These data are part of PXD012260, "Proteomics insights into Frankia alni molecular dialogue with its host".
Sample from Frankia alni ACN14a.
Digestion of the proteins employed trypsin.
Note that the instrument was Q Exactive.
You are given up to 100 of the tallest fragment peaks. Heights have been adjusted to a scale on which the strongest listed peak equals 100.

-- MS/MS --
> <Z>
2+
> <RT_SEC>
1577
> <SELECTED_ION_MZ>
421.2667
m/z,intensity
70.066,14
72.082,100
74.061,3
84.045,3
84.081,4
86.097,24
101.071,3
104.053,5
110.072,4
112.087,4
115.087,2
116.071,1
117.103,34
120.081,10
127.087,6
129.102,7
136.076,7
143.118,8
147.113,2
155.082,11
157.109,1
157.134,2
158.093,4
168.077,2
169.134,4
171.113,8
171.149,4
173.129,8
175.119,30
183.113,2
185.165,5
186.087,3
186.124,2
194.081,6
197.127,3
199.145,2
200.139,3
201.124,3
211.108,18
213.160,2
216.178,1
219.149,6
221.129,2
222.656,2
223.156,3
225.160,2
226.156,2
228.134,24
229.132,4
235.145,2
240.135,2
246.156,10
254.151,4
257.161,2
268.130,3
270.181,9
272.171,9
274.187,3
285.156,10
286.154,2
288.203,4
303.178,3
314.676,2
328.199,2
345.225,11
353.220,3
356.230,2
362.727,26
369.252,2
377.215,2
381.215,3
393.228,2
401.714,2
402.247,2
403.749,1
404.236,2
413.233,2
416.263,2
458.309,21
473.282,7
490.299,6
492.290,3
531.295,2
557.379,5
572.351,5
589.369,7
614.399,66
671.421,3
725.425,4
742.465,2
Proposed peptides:
- VQGVLVAR (prob. 0.99)
Elemental formula: C37H68N12O10
Monoisotopic mass: 840.5181 Da
Share of listed intensity explained: 59%
Backbone bonds with an ion: 7 of 7
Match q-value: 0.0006
Source protein: ATP phosphoribosyltransferase (hisG, Q0RBH3)
Protein's organism: Frankia alni
Assigned peaks:
mz,ion
72.082,immonium V
84.045,immonium Q-NH3
86.097,immonium L/I
101.071,immonium Q
112.087,immonium R-NH3
143.118,int VA-CO
157.109,y1-H2O
158.093,y1-NH3
171.113,int VA
175.119,y1
185.165,int VL-CO
186.087,int QG
200.139,a2
211.108,b2-NH3
213.160,int VL
228.134,b2
229.132,y2-NH3
246.156,y2
257.161,a3
268.130,b3-NH3
270.181,int GVL
285.156,b3
328.199,y3-NH3
345.225,y3
369.252,int GVLV
458.309,y4
557.379,y5
614.399,y6
725.425,y7-NH3
742.465,y7
Apparently also in the isolation window: GPVVLTTR/2 at m/z 421.76, with b2 155.082, b3 254.151, b4 353.220, y3 377.215, y4 490.299, y5 589.369